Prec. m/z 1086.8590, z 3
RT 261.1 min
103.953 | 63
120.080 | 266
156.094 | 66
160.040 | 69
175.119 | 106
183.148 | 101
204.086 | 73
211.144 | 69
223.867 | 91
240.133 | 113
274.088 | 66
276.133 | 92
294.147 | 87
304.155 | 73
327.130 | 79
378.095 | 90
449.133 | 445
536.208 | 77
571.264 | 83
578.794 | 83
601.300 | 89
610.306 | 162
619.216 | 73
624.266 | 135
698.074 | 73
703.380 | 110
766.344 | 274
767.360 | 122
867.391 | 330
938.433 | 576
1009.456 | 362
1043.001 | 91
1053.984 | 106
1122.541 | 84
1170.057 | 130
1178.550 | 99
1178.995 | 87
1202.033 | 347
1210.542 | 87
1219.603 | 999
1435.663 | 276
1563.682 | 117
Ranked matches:
- GSLFQVASLQDC[+57.0215]FLQQSEPLAATGTGDFNR via the M+1 peak	0.90
Share of listed intensity explained: 58%
Source protein: Thrombospondin-4 (THBS4, P35443)
Taxon: Homo sapiens
Precursor neutral mass: 3257.555 Da (M+1 peak)
Order not fixed by the main ion series: G1-A7, S8-Q16, S17-E18, G24-G26, D27-N29
Peak labels:
103.953 | 63 [?]
120.080 | 266 [F immonium]
156.094 | 66 [?]
160.040 | 69 [?]
175.119 | 106 [y1]
183.148 | 101 [internal PL-CO]
204.086 | 73 [?]
211.144 | 69 [internal PL]
223.867 | 91 [?]
240.133 | 113 [b3-H2O]
274.088 | 66 [?]
276.133 | 92 [y4²⁺]
294.147 | 87 [?]
304.155 | 73 [?]
327.130 | 79 [?]
378.095 | 90 [?]
449.133 | 445 [?]
536.208 | 77 [?]
571.264 | 83 [?]
578.794 | 83 [?]
601.300 | 89 [y12-H2O²⁺]
610.306 | 162 [y12²⁺]
619.216 | 73 [?]
624.266 | 135 [?]
698.074 | 73 [?]
703.380 | 110 [b7]
766.344 | 274 [y7]
767.360 | 122 [?]
867.391 | 330 [y8]
938.433 | 576 [y9]
1009.456 | 362 [y10]
1043.001 | 91 [?]
1053.984 | 106 [?]
1122.541 | 84 [y11]
1170.057 | 130 [?]
1178.550 | 99 [?]
1178.995 | 87 [?]
1202.033 | 347 [?]
1210.542 | 87 [?]
1219.603 | 999 [y12]
1435.663 | 276 [y14]
1563.682 | 117 [?]

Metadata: The sample comes from Homo sapiens. Experimental condition: fraction: 04. Proteins were digested with trypsin. The technique used to fragment the peptides was HCD.